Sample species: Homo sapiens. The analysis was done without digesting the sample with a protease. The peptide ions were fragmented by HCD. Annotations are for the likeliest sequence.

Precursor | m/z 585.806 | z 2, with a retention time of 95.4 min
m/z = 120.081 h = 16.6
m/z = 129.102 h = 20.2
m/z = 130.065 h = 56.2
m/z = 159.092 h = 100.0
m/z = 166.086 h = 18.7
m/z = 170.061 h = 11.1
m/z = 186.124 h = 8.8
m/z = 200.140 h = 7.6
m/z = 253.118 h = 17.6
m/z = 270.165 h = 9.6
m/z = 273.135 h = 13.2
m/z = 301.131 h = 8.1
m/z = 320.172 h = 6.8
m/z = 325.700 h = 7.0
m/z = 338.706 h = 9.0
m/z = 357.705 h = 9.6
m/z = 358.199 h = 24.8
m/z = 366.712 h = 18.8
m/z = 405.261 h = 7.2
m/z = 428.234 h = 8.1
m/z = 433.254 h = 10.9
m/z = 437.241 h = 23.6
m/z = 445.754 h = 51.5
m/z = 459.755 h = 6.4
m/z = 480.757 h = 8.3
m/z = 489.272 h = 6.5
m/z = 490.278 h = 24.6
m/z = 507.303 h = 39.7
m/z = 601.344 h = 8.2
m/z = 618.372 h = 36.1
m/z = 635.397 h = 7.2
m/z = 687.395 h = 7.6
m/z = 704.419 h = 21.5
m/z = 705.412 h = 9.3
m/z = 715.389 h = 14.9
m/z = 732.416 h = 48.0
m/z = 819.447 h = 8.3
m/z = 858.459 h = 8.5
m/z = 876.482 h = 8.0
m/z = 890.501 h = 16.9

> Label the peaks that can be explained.
166.086 → y1
253.118 → y2
320.172 → b2
433.254 → b3
490.278 → b4
618.372 → b5
732.416 → b6
366.712 → b6++
459.755 → b7++
601.344 → b5-NH3
715.389 → b6-NH3
357.705 → b6-H2O++
358.199 → b6-NH3++
405.261 → a3
704.419 → a6
186.124 → internal-GK
273.135 → internal-NW-CO
301.131 → internal-NW
120.081 → imm(F)
159.092 → imm(W)

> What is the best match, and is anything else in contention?
RYLGKNWSF
Match confidence: firm, 99%